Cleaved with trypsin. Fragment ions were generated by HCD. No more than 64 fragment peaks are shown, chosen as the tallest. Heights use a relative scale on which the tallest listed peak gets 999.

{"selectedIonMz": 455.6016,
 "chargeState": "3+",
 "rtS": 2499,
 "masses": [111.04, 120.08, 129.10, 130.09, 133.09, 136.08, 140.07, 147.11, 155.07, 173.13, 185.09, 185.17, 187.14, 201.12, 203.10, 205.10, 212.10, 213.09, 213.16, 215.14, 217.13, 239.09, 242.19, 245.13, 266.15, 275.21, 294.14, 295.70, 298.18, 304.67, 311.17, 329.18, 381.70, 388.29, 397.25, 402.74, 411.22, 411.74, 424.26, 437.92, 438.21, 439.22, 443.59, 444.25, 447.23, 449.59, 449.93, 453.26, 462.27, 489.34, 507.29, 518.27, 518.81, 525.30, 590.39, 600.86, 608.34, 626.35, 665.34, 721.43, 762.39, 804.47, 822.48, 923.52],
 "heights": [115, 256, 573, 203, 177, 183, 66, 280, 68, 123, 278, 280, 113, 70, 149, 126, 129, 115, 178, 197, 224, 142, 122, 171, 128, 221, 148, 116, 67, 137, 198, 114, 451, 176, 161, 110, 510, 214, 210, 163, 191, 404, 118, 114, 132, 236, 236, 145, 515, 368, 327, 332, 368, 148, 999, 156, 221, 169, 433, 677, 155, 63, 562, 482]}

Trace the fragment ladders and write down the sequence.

Neutral precursor mass: 1363.783 Da, from m/z 455.6016 at charge 3+.

In the y series, reading runs from the C-terminus and begins at water plus a proton (19.018):
y1 147.11: +128.09 = K
y2 275.21: +128.10 = K
y3 388.29: +113.08 = L/I
y4 489.34: +101.05 = T
y5 590.39: +101.05 = T
y6 721.43: +131.04 = M
y7 822.48: +101.05 = T
y8 923.52: +101.04 = T
Taking the last y ion from MH+ leaves 441.27 = an unassigned stretch

The steps fix (441.27 Da)TTMTTLKK, where a mass stands for residues that they leave open. L is written for L/I.

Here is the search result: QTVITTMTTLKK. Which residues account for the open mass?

441.27 Da is QTVI, whose residues add up to 441.259.
Total: 1363.774 Da calculated, 1363.783 Da from the precursor.

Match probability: 99%
What each peak is:
147.11 → y1
275.21 → y2
388.29 → y3
489.34 → y4
590.39 → y5
295.70 → y5(2+)
721.43 → y6
822.48 → y7
411.74 → y7(2+)
923.52 → y8
462.27 → y8(2+)
518.81 → y9(2+)
329.18 → b3
129.10 → y1-H2O
130.09 → y1-NH3
804.47 → y7-H2O
402.74 → y7-H2O(2+)
453.26 → y8-H2O(2+)
212.10 → b2-H2O
213.09 → b2-NH3
311.17 → b3-H2O
424.26 → b4-H2O
525.30 → b5-H2O
626.35 → b6-H2O
449.59 → precursor-H2O(3+)
449.93 → precursor-NH3(3+)
173.13 → TV-CO internal
185.09 → TT-H2O internal
185.17 → VI-CO internal
187.14 → IT-CO internal
201.12 → TV internal
203.10 → TT internal
213.16 → VI internal
215.14 → IT internal
242.19 → LK internal